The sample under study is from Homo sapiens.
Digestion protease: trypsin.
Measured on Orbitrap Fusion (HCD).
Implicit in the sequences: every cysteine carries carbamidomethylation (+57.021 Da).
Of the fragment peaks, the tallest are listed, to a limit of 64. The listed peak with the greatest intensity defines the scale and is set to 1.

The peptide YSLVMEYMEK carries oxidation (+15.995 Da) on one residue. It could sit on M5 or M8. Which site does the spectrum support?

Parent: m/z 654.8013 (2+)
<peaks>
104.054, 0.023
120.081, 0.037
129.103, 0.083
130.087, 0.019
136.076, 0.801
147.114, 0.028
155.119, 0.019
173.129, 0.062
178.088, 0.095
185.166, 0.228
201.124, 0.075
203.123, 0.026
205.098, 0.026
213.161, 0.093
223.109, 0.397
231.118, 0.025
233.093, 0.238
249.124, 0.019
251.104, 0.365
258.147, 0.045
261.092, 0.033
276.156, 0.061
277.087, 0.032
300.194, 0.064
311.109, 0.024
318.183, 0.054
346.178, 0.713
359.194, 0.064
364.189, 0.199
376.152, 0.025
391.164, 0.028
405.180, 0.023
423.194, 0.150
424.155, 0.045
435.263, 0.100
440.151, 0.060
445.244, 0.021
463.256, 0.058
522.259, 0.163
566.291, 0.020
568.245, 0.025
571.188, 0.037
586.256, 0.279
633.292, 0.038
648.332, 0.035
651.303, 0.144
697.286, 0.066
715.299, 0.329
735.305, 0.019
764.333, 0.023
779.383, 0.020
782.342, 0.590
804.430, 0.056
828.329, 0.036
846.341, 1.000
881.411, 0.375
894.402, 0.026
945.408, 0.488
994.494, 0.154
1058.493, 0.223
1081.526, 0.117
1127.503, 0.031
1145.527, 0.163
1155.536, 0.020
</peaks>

Localization to M8 is in line with y3 at 423.194, y4 at 586.256 and y5 at 715.299; localization to M5 is not. The modified residue is M8: YSLVMEYM(+15.99)EK.

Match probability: 99%
Labelled peaks:
  104.054 immonium M
  129.103 y1-18
  130.087 y1-17
  136.076 immonium Y
  147.114 y1
  173.129 int(SL-28)
  185.166 int(LV-28)
  201.124 int(SL)
  203.123 int(VM-28)
  213.161 int(LV)
  223.109 a2
  231.118 int(VM)
  233.093 b2-18
  251.104 b2
  258.147 y2-18
  261.092 int(ME)
  276.156 y2
  277.087 int(M(+15.99)E)
  300.194 int(SLV)
  311.109 int(YM(+15.99))
  346.178 b3-18
  359.194 y3-64
  364.189 b3
  405.180 y3-18
  423.194 y3
  424.155 int(MEY)
  435.263 a4
  440.151 int(EYM(+15.99))
  445.244 b4-18
  463.256 b4
  522.259 y4-64
  568.245 y4-18
  571.188 int(MEYM(+15.99))
  586.256 y4
  651.303 y5-64
  697.286 y5-18
  715.299 y5
  782.342 y6-64
  828.329 y6-18
  846.341 y6
  881.411 y7-64
  945.408 y7
  994.494 y8-64
  1058.493 y8
  1081.526 y9-64
  1145.527 y9